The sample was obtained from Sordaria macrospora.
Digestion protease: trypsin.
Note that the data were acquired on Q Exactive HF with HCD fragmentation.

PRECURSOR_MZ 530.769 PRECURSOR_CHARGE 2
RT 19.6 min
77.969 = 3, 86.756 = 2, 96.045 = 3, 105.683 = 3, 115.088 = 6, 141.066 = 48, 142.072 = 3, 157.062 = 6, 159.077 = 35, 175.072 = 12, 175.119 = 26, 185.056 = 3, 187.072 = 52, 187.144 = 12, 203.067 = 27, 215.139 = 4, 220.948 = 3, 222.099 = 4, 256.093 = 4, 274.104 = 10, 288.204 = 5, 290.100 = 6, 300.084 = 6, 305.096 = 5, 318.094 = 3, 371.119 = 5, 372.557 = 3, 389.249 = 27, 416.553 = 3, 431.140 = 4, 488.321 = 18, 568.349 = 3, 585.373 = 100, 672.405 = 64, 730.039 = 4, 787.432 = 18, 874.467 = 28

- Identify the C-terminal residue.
  Arginine (R)

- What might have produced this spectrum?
  ADSDSPVTLR
Match probability: 99%
Also possible: nothing close

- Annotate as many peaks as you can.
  [(585.37, "y_5"), (672.41, "y_6"), (187.07, "b_2"), (159.08, "a_2"), (874.47, "y_8"), (203.07, "DS internal"), (389.25, "y_3"), (175.12, "y_1"), (488.32, "y_4"), (787.43, "y_7"), (175.07, "DS-CO internal"), (187.14, "TL-CO internal"), (274.10, "b_3"), (290.10, "SDS internal"), (300.08, "DSD-H2O internal"), (288.20, "y_2"), (371.12, "b_4-H2O"), (215.14, "TL internal"), (256.09, "b_3-H2O"), (568.35, "y_5-NH3"), (318.09, "DSD internal"), (185.06, "DS-H2O internal")]